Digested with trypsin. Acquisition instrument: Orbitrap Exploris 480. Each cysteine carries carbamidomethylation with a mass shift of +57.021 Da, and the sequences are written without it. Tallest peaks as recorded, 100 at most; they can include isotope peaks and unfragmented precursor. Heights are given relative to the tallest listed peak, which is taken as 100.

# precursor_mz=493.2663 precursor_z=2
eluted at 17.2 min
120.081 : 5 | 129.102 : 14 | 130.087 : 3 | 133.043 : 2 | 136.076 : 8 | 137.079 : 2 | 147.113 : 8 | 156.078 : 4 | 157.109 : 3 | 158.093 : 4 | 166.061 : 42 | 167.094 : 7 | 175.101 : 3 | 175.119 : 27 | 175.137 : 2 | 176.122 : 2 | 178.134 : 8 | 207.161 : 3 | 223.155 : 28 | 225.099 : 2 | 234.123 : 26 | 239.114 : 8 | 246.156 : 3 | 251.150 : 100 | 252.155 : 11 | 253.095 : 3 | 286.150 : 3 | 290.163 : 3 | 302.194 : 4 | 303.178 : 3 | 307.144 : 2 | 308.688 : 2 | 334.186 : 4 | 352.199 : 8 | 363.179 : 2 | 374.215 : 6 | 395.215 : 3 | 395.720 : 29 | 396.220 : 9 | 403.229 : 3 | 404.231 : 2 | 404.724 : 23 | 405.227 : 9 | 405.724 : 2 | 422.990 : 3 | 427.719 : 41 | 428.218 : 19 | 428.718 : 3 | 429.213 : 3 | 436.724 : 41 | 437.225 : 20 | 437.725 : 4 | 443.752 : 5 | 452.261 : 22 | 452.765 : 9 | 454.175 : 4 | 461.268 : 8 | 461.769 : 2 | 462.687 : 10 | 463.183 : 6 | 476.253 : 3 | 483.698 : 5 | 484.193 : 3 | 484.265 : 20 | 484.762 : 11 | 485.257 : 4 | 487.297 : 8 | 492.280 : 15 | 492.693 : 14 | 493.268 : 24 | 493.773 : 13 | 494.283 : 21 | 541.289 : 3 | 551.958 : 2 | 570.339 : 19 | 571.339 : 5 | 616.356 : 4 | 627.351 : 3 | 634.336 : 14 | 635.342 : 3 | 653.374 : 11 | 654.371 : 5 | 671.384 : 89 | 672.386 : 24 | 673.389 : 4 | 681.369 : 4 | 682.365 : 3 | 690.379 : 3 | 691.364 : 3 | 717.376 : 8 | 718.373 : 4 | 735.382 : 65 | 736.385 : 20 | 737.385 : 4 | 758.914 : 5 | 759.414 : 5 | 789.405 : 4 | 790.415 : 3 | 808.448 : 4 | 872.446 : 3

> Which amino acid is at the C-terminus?
Arginine, R.

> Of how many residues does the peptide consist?
Number of residues: 8.

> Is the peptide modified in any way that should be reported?
Yes. To report: oxidation on M4.

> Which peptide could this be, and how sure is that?
1) LHTM[Oxidation]LAQR - firm, 99%

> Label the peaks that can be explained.
- b2+, 251.15
- y6-CH4SO+, 671.38
- y6+, 735.38
- y7-H2O++, 427.72
- y7++, 436.72
- a2+, 223.16
- y1+, 175.12
- precursor++, 493.27
- y6-CH4SO+ isotope, 672.39
- y7-CH4SO++, 404.72
- y6+ isotope, 736.39
- precursor-H2O++, 484.27
- y7++ isotope, 437.23
- y5-CH4SO+, 570.34
- y7-H2O++ isotope, 428.22
- y5+, 634.34
- precursor++ isotope, 493.77
- b2+ isotope, 252.16
- y7-CH4SO++ isotope, 405.23
- internal-HT, 239.11
- y4+, 487.30
- b3+, 352.20
- y6-H2O+, 717.38
- precursor-CH4SO++, 461.27
- y3+, 374.22
- y5-CH4SO+ isotope, 571.34
- y7++ 2nd isotope, 437.73
- y7-CH4SO+, 808.45
- y6-CH4SO+ 2nd isotope, 673.39
- y1-NH3+, 158.09
- y6+ 2nd isotope, 737.39
- b3-H2O+, 334.19
- y7-H2O++ 2nd isotope, 428.72
- y2-NH3+, 286.15
- y2+, 303.18
- y1-H2O+, 157.11
- y5+ isotope, 635.34
- y7+, 872.45
- y1+ isotope, 176.12
- precursor-CH4SO++ isotope, 461.77

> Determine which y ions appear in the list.
y1, y2, y3, y4, y5, y6 and y7.